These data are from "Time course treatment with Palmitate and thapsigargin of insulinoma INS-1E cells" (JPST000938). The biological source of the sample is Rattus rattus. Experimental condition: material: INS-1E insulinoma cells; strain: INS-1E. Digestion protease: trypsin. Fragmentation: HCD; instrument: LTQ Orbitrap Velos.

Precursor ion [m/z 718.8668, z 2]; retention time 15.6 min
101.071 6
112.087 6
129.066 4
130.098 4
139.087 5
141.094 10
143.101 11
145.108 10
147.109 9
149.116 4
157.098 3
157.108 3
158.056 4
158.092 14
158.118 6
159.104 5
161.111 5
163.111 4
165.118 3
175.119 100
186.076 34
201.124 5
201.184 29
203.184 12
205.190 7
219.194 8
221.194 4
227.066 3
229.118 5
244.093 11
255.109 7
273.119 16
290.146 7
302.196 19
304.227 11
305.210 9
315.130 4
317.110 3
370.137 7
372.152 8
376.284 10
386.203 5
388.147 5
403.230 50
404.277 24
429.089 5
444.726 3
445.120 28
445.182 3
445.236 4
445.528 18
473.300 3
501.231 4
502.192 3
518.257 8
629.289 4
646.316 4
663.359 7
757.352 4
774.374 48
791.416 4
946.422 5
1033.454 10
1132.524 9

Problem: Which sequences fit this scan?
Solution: [iTRAQ8plex]-VSGDGAQDLDR (confident)

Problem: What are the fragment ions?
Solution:
y1 +R 175.119
y2 +D 290.146
y3 +L 403.230
y4 +D 518.257
y5 +Q 646.316
y7 +GA 774.374
y9 +GD 946.422
y10 +S 1033.454
b1 +[iTRAQ8plex]-V 404.277
b4 +SGD 663.359
b6 +GA 791.416
y1-H2O 157.108
y1-NH3 158.092
y2-NH3 273.119
y3-NH3 386.203
y4-NH3 501.231
y5-NH3 629.289
y7-NH3 757.352
b2-H2O 473.300
a1 376.284
int(GA) 129.066
int(DL-CO) 201.124
int(DL) 229.118
int(QD) 244.093
int(AQD) 315.130
int(SGDG) 317.110
int(DGAQ) 372.152
immonium Q 101.071
immonium R-NH3 112.087
intact tag 305.210

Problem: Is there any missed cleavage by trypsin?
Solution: Count: 0.

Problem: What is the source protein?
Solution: Insulin receptor substrate 2 (Irs2, F1MAL5, Rattus norvegicus), residues 556 to 566.